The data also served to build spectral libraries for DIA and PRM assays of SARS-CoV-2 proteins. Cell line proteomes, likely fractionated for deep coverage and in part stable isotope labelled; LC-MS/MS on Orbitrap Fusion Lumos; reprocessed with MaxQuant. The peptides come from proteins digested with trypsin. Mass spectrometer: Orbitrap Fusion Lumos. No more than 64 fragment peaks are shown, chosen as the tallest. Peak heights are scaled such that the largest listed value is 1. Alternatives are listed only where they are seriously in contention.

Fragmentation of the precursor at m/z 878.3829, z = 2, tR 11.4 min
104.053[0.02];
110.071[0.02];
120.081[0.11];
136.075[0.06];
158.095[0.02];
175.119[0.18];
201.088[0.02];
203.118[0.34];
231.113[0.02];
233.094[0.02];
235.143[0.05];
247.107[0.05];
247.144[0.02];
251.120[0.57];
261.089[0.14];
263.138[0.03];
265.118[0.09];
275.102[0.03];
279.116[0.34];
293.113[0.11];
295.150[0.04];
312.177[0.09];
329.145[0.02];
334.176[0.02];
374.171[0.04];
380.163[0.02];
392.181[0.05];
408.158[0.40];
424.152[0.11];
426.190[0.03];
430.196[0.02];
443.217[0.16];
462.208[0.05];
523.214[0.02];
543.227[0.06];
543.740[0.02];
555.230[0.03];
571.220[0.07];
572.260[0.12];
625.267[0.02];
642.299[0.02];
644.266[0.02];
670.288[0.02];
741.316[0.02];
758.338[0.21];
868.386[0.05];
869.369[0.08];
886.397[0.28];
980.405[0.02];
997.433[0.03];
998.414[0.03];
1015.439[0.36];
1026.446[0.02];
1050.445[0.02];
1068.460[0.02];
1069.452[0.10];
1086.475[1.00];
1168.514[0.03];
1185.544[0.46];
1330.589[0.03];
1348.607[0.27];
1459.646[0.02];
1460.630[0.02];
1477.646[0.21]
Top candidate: FMEYVAEQWEMHR, probability 99%
Mass error: -1.9 ppm
Identified fragments: y(8) 1086.475, a(2) 251.120, y(9) 1185.544, b(3) 408.158, y(7) 1015.439, b(2) 279.116, y(6) 886.397, y(10) 1348.607, y(5) 758.338, y(11) 1477.646, y(1) 175.119, y(3) 443.217, int ME 261.089, y(4) 572.260, int EY 293.113, imm F 120.081, int MEY 424.152, y(8)-NH3 1069.452, int EY-CO 265.118, y(2) 312.177, precursor-H2O 2+ 869.369, b(4) 571.220, a(4) 543.227, imm Y 136.075, int YV-CO 235.143, int EYV 392.181, y(6)-H2O 868.386, int EYV-H2O 374.171, y(2)-NH3 295.150, y(7)-H2O 997.433, y(10)-H2O 1330.589, int YV 263.138, y(4)-NH3 555.230, y(3)-NH3 426.190, y(9)-NH3 1168.514, int EY-H2O 275.102, imm H 110.071, int AEQ 329.145, y(11)-NH3 1460.630, y(8) 2+ 543.740, y(8)-H2O 1068.460, int AE 201.088, imm M 104.053, y(11)-H2O 1459.646, int ME-CO 233.094, a(3) 380.163, int YVA 334.176, b(5) 670.288